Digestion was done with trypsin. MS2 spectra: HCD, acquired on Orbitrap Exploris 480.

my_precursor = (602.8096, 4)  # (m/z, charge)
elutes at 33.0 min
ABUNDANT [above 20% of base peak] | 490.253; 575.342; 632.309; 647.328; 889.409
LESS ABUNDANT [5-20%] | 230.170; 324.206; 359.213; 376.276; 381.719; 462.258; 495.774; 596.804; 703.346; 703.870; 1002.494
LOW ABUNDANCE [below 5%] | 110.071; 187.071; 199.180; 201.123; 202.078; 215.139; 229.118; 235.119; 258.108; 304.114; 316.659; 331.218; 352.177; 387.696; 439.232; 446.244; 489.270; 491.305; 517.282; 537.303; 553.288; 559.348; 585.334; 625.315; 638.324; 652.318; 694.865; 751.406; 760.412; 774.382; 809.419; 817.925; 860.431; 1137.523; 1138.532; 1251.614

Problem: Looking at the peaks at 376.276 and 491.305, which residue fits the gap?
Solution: The gap amounts to 115.029; the matching residue is aspartate (D) at residue mass 115.027.

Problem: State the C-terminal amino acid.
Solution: K, that is, lysine.

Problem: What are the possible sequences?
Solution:
#1 [+229.1629]-TDADAADLLTSDIDDRDK[+229.1629], probability 99%

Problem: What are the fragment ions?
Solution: 187.071 [int. DA] | 201.123 [int. DL-CO] | 215.139 [int. LT] | 229.118 [int. DL] | 230.170 [tag ion] | 258.108 [int. ADA] | 304.114 [int. TSD] | 324.206 [y3(2+)] | 331.218 [b1] | 376.276 [y1] | 381.719 [y4(2+)] | 439.232 [y5(2+)] | 446.244 [b2] | 491.305 [y2] | 495.774 [y6(2+)] | 517.282 [b3] | 553.288 [y7(2+)] | 596.804 [y8(2+)] | 632.309 [b4] | 638.324 [y9-H2O(2+)] | 647.328 [y9(2+)] | 694.865 [y10-H2O(2+)] | 703.346 [b5] | 703.870 [y10(2+)] | 751.406 [y11-H2O(2+)] | 760.412 [y11(2+)] | 774.382 [b6] | 809.419 [y12-NH3(2+)] | 817.925 [y12(2+)] | 860.431 [y5-NH3] | 889.409 [b7] | 1002.494 [b8]

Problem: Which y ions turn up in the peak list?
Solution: y1, y2, y3, y4, y5, y6, y7, y8, y9, y10, y11 and y12.

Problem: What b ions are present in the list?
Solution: b1, b2, b3, b4, b5, b6, b7 and b8.

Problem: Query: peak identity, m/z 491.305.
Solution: For m/z 491.305, the assignment is y2: the last 2 residues (DK), charge 1+.

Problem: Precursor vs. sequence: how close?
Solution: m/z calculated: 602.8103. Resulting error: -1.1 ppm.